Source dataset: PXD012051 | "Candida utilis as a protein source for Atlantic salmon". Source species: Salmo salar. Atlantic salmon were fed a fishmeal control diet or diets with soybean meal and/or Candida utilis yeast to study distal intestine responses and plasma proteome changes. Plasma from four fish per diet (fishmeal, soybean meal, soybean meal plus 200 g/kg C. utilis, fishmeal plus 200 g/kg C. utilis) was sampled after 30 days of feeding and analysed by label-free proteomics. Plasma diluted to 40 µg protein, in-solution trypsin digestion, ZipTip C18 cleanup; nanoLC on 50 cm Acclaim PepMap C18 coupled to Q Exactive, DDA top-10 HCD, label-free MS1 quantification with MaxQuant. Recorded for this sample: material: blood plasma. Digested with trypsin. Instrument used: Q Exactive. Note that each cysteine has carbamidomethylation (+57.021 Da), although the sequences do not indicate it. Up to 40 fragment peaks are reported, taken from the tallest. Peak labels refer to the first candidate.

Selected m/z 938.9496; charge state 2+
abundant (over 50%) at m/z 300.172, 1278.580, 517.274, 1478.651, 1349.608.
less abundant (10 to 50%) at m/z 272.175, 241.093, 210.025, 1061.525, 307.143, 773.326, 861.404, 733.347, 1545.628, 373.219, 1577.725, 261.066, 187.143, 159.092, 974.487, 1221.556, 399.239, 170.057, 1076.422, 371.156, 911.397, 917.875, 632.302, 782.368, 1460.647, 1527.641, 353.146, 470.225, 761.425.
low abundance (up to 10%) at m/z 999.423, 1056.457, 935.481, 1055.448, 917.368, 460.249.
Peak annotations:
159.092,immonium W
272.175,a2
300.172,b2
373.219,y3
399.239,b3
460.249,y4
517.274,y5
632.302,y6
733.347,y7
861.404,y8
974.487,y9
1061.525,y10
1221.556,y11
1278.580,y12
1349.608,y13
1460.647,y14-H2O
1478.651,y14
1577.725,y15
First choice: LWVEAGCSLQTDGSPTR (prob. 0.99)
PTMs: only the fixed ones
Molecular formula: C79H125N23O28S
Explained intensity: 62%
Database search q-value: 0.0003